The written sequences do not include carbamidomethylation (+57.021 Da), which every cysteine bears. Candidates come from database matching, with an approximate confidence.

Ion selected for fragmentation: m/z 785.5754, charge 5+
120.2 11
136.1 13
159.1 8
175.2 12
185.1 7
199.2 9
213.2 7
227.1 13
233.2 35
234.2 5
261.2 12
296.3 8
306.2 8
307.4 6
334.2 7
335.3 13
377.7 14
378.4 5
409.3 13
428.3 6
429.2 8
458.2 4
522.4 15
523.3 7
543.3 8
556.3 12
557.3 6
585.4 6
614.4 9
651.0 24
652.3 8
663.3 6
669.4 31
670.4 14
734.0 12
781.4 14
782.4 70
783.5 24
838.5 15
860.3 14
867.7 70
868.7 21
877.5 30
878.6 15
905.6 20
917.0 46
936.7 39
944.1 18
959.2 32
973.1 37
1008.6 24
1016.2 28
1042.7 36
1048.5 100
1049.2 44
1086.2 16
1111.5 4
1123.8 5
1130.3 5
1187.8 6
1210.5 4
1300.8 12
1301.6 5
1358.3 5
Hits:
- FISAHLIPESDNPEDDKVYFFFRENAIDGEHSGK, 90%
Modified residues: none
Elemental formula: C177H255N45O57
Cleavages seen: 15 of 33
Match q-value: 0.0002
Protein match: Semaphorin-3A (Sema3a, O08665)
Order not fixed by the main ion series: F1-I2, S3-H5, P13-E14, D16-V18, F20-D28, G29-E30, H31-K34
Fragment ions: [(1048.5, "y27+++"), (867.7, "y22+++"), (973.1, "y25+++"), (233.2, "a2+"), (959.2, "y16++"), (669.4, "b6+"), (877.5, "y15++"), (1016.2, "y26+++"), (1008.6, "b9+ or y17++"), (905.6, "y23+++"), (944.1, "y24+++"), (1086.2, "b19++ or y28+++"), (670.4, "b6+ isotope"), (136.1, "immonium Y"), (335.3, "b6++"), (556.3, "b5+"), (261.2, "b2+"), (1300.8, "y22++"), (120.2, "immonium F"), (614.4, "y6+"), (1187.8, "y20++"), (428.3, "y4+"), (1123.8, "y29+++"), (1130.3, "y19++"), (1210.5, "b11+")]

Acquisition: Biological source: Mus musculus. Experimental condition: strain: Swiss; material: brain synaptic membrane fraction; time: postnatal day 15; extract: immunoprecipitation, on-bead tryptic digest. Protease used: trypsin. The fragmentation method was HCD, and the measurements were made on Orbitrap Fusion Lumos. Fragment m/z values are accurate only to about 0.5.